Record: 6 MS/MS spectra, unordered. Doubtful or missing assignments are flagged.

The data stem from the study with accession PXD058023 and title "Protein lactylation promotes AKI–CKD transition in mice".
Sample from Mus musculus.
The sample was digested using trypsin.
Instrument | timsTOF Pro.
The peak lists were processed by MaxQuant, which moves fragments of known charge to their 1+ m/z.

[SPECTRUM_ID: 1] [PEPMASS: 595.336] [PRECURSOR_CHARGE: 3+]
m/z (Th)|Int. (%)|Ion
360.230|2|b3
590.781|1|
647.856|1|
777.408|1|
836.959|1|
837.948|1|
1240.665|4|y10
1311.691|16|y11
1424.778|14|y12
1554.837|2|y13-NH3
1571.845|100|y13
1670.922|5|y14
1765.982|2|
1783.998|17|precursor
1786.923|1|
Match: LVFLAK(hib)EGDHLQISK
Assignment confidence: very low, 35%
Observed mass: 1782.986 Da

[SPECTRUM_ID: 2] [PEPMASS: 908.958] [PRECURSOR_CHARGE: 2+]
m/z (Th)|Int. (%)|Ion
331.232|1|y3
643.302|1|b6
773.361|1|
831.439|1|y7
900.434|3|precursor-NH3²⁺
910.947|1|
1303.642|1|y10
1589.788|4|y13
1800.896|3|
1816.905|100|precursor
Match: NLNATEEK(hib)YHEALAK
Assignment confidence: low, 40%
Observed mass: 1815.901 Da

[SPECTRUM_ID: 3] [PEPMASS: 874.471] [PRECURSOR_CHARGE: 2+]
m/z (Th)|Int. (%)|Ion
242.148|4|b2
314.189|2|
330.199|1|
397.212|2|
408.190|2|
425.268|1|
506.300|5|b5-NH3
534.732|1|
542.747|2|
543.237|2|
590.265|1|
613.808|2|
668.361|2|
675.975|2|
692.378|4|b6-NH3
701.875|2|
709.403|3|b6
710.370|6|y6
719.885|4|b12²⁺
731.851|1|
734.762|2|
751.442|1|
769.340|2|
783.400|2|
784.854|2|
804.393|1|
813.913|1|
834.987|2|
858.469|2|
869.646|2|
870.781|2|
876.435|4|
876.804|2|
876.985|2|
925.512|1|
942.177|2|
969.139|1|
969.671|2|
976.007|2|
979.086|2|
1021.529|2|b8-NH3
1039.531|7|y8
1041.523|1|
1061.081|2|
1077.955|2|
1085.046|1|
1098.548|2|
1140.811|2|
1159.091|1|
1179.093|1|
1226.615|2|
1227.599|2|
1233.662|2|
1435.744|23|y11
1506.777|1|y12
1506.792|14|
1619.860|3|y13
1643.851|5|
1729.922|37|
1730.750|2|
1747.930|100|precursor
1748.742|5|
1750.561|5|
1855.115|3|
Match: QLAPIWDK(hib)LGETYK
Assignment confidence: very low, 30%
Close rivals: QLAPIWDKLGETYK(hib), very low, 10%
Observed mass: 1746.927 Da

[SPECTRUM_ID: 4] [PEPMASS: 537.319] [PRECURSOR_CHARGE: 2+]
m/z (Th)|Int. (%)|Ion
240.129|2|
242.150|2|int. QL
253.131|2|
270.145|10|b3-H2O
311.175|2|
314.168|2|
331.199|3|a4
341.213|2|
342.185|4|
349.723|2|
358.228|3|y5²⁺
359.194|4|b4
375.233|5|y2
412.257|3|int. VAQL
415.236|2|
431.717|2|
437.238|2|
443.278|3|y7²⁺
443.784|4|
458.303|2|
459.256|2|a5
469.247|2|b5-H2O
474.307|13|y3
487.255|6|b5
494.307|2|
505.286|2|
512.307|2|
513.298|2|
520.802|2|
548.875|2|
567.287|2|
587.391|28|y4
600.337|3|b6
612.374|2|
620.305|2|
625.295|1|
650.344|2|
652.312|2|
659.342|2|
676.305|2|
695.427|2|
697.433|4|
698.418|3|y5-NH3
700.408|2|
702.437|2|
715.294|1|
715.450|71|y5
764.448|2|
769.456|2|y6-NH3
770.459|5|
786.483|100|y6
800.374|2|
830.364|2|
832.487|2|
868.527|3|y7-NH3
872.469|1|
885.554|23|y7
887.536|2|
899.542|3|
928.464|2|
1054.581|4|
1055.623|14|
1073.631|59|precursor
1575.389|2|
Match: STVAQLVK(lac)R
Assignment confidence: high, 90%
Protein's organism: Mus musculus; Observed mass: 1072.623 Da

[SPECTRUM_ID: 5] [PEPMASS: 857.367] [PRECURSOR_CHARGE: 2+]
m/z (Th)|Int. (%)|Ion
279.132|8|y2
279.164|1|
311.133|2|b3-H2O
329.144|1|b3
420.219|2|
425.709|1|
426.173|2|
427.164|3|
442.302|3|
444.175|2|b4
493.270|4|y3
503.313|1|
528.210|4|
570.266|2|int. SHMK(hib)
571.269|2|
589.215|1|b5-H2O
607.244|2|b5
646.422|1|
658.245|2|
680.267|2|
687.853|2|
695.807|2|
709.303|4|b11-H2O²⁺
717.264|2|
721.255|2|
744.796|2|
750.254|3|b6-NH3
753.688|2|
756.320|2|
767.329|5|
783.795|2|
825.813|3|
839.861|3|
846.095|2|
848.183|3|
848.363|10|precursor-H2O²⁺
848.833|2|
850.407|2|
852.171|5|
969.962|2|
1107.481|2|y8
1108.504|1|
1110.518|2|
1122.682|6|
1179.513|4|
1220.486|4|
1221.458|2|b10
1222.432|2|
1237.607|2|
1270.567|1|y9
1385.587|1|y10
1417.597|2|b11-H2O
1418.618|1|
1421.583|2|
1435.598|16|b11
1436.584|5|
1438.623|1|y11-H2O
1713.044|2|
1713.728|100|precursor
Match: EQADYC(cam)VSHMK(hib)PY
Assignment confidence: low, 40%
Observed mass: 1712.719 Da

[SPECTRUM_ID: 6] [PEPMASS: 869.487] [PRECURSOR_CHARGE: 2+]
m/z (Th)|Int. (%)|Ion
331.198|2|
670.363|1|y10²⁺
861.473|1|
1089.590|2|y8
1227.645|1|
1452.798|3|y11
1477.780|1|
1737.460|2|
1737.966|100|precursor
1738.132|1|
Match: WVILHHK(hib)VYDLTK
Assignment confidence: very low, 25%
Close rivals: WVILHHKVYDLTK(hib), very low, 15%
Observed mass: 1736.959 Da